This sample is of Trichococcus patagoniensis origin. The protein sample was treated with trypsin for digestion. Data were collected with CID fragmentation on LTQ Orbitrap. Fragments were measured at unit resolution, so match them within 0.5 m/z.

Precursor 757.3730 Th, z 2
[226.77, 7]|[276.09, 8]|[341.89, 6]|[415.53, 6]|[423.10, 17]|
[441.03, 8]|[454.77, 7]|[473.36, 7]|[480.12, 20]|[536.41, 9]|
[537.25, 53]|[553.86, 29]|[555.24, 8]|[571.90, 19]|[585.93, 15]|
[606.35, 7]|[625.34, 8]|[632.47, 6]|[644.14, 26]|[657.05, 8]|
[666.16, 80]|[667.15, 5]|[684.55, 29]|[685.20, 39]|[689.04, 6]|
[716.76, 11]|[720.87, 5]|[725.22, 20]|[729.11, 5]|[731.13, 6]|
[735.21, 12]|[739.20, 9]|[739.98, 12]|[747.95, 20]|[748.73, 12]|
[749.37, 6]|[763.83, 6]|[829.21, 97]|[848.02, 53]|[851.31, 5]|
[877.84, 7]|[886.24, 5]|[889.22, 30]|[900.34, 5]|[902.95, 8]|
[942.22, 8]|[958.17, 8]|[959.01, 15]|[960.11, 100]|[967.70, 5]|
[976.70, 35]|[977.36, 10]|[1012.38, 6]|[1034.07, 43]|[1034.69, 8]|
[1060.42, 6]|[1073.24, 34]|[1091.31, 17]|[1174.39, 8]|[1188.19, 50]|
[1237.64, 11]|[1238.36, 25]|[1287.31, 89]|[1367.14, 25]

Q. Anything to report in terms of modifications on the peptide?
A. Yes. Modification(s): oxidation on M11.

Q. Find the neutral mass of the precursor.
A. Neutral mass = 2 × (m/z − 1.00728) = 1512.731 Da.

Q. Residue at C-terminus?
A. Lysine (K)

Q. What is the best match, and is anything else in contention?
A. LIVDLMYEGGM[Oxidation]EK 0.99

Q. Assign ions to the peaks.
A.
- y8, 960.11
- y7, 829.21
- y11, 1287.31
- y6, 666.16
- y9^2 or y5, 537.25
- b7, 848.02
- y10, 1188.19
- b9, 1034.07
- b6, 685.20
- y9, 1073.24
- b5, 553.86
- y11^2, 644.14
- b11, 1238.36
- y4, 480.12
- prec-18^2, 747.95
- b10, 1091.31
- y3 or b4-18, 423.10
- b8, 977.36
- b4, 441.03
- y2, 276.09
- y8-18, 942.22
- b2, 226.77